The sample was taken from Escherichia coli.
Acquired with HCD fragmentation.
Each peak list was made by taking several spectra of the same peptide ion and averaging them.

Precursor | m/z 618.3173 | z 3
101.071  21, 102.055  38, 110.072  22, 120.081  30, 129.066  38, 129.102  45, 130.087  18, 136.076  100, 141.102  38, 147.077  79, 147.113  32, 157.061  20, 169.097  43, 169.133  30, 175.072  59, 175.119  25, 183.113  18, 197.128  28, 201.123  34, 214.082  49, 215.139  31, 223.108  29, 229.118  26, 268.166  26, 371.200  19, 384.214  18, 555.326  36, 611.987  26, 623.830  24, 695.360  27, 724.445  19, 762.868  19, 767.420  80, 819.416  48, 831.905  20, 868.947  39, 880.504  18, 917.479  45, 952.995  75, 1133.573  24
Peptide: LEQQM[+15.9949]NNVLPWLHSK, good, 90%
Protein: Ribosomal RNA large subunit methyltransferase J (rlmJ, P37634) | Residues: 249-263 | Residues whose order the peaks leave open: L1-V8, P10-S14
Marked peaks:
101.071  21 Q immonium, 102.055  38 E immonium, 110.072  22 H immonium, 120.081  30 n/a, 129.066  38 n/a, 129.102  45 y1-H2O, 130.087  18 y1-NH3, 136.076  100 n/a, 141.102  38 n/a, 147.077  79 n/a, 147.113  32 y1, 157.061  20 n/a, 169.097  43 n/a, 169.133  30 n/a, 175.072  59 n/a, 175.119  25 n/a, 183.113  18 n/a, 197.128  28 n/a, 201.123  34 n/a, 214.082  49 n/a, 215.139  31 a2, 223.108  29 n/a, 229.118  26 n/a, 268.166  26 n/a, 371.200  19 n/a, 384.214  18 y6++, 555.326  36 n/a, 611.987  26 n/a, 623.830  24 n/a, 695.360  27 n/a, 724.445  19 n/a, 762.868  19 n/a, 767.420  80 y6, 819.416  48 n/a, 831.905  20 n/a, 868.947  39 n/a, 880.504  18 y7, 917.479  45 n/a, 952.995  75 n/a, 1133.573  24 n/a